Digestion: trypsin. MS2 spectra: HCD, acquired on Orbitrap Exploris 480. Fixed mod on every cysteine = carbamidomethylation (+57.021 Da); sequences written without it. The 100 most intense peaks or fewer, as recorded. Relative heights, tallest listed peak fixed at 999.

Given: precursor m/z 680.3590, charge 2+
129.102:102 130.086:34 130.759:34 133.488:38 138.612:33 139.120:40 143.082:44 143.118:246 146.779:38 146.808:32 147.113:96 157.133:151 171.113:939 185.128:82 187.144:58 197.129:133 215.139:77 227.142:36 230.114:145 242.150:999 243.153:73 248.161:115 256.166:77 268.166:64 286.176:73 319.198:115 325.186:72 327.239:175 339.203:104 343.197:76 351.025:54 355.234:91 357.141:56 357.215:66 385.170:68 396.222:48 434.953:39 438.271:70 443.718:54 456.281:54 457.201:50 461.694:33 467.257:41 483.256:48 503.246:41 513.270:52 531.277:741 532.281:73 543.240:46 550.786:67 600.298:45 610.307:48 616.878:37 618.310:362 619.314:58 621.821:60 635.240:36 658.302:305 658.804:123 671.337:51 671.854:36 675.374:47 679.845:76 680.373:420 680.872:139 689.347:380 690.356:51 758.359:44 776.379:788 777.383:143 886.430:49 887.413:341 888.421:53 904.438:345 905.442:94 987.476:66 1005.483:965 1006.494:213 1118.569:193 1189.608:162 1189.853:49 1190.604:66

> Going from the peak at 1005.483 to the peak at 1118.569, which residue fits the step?
The gap is 113.086, which matches leucine or isoleucine (L/I), residue mass 113.084.

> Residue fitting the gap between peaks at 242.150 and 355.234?
The distance between the peaks is 113.084, which fits the residue mass of leucine or isoleucine (L/I), 113.084.

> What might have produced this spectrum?
VAALTQSASPDATK
Probability correct: 0.99

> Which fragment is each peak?
129.102 -> y1-H2O, 130.086 -> y1-NH3, 143.082 -> internal-AA, 143.118 -> a2, 147.113 -> y1, 157.133 -> internal-AL-CO, 171.113 -> b2, 185.128 -> internal-AL, 187.144 -> internal-LT-CO, 197.129 -> internal-LT-H2O, 215.139 -> internal-LT, 230.114 -> internal-TQ, 242.150 -> b3, 243.153 -> b3 isotope, 248.161 -> y2, 256.166 -> internal-AAL, 268.166 -> internal-ALT-H2O, 286.176 -> internal-ALT, 319.198 -> y3, 325.186 -> internal-LTQ-H2O, 327.239 -> a4, 343.197 -> internal-LTQ, 355.234 -> b4, 357.215 -> internal-AALT, 385.170 -> internal-PDAT, 438.271 -> b5-H2O, 443.718 -> y9-H2O^2, 456.281 -> b5, 503.246 -> y10^2, 513.270 -> y5-H2O, 531.277 -> y5, 532.281 -> y5 isotope, 550.786 -> y11-H2O^2, 600.298 -> y6-H2O, 618.310 -> y6, 619.314 -> y6 isotope, 621.821 -> y13-H2O^2, 671.337 -> y7-H2O, 689.347 -> y7, 690.356 -> y7 isotope, 776.379 -> y8, 777.383 -> y8 isotope, 886.430 -> y9-H2O, 887.413 -> y9-NH3, 888.421 -> y9-NH3 isotope, 904.438 -> y9, 905.442 -> y9 isotope, 987.476 -> y10-H2O, 1005.483 -> y10, 1006.494 -> y10 isotope, 1118.569 -> y11, 1189.608 -> y12, 1190.604 -> y12 isotope

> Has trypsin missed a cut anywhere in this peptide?
None.